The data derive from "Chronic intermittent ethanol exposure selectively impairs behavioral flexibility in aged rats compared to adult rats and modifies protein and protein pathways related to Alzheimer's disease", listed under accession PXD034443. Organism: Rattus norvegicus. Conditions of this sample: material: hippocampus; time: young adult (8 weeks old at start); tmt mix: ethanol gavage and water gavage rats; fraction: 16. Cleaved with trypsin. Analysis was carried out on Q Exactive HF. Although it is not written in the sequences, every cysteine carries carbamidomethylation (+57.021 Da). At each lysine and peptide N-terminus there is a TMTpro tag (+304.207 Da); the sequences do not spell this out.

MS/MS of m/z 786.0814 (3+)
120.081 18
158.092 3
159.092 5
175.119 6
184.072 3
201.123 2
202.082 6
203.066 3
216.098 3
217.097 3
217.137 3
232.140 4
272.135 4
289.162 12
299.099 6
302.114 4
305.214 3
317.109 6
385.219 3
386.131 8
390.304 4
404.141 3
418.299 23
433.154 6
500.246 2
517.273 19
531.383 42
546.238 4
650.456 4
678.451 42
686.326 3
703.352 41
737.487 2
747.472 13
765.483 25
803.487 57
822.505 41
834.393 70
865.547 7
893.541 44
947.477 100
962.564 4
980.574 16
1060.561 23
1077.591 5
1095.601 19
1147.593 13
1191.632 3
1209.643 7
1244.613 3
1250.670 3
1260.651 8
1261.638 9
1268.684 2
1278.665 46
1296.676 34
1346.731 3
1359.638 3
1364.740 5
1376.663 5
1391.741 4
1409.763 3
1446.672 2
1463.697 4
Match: LLFSGASDNSIIMWDIGGR
Reliability: secure
Mods: only the fixed ones
Error: +0.3 ppm
Intensity explained: 90%
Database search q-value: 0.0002
Protein: WD repeat and FYVE domain-containing protein 1 (Wdfy1, A0A0G2K3L8)
Residues: 213-231
Residues the ladder does not order: D15-I16
Assignments: imm. F 120.081 | y1-17 158.092 | imm. W 159.092 | y1 175.119 | int. NS-18 184.072 | int. SI 201.123 | int. NS 202.082 | int. SD 203.066 | int. SGA 216.098 | y2 232.140 | y3-17 272.135 | y3 289.162 | int. SDN-18 299.099 | int. WD 302.114 | intact tag 305.214 | int. SDN 317.109 | y4-17 385.219 | a1 390.304 | int. SDNS 404.141 | b1 418.299 | int. MWD 433.154 | y5-17 500.246 | y5 517.273 | b2 531.383 | int. IMWD 546.238 | a3 650.456 | b3 678.451 | y6-17 686.326 | y6 703.352 | a4 737.487 | b4-18 747.472 | b4 765.483 | b5 822.505 | y7 834.393 | a6 865.547 | b6 893.541 | y8 947.477 | b7-18 962.564 | b7 980.574 | y9 1060.561 | b8-18 1077.591 | b8 1095.601 | y10 1147.593 | b9-18 1191.632 | b9 1209.643 | y11-17 1244.613 | y11 1261.638 | a10 1268.684 | b10-18 1278.665 | b10 1296.676 | y12-17 1359.638 | y12 1376.663 | b11-18 1391.741 | b11 1409.763 | y13-17 1446.672 | y13 1463.697